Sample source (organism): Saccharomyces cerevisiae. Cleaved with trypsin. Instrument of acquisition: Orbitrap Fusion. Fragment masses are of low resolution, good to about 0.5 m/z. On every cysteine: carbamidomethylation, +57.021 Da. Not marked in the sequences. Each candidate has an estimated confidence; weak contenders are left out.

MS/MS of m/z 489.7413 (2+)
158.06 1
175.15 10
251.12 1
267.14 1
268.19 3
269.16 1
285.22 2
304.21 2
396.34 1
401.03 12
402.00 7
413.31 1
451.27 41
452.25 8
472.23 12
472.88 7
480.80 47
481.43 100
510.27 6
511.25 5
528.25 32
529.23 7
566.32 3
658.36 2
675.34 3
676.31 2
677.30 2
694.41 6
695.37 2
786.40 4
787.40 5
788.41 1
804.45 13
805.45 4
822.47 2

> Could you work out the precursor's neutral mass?
977.468 Da; that is (m/z − 1.00728) times 2.

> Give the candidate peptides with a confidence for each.
QRQDFER
Est. probability: 0.98

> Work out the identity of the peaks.
175.15 [y_1]; 268.19 [b_2-NH3]; 285.22 [b_2]; 304.21 [y_2]; 413.31 [b_3]; 451.27 [y_3]; 452.25 [y_3 isotope]; 480.80 [p-H2O^2]; 510.27 [b_4-H2O]; 528.25 [b_4]; 529.23 [b_4 isotope]; 566.32 [y_4]; 675.34 [b_5]; 694.41 [y_5]; 695.37 [y_5 isotope]; 786.40 [b_6-H2O]; 787.40 [b_6-NH3]; 788.41 [b_6-NH3 isotope]; 804.45 [b_6]; 805.45 [b_6 isotope]

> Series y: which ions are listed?
y1, y2, y3, y4 and y5.

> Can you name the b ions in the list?
b2, b3, b4, b5 and b6.

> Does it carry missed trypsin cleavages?
Yes, 1; the enzyme did not cut after R2.

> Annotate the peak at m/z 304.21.
m/z 304.21: y_2, the last 2 residues (ER), charge 1+.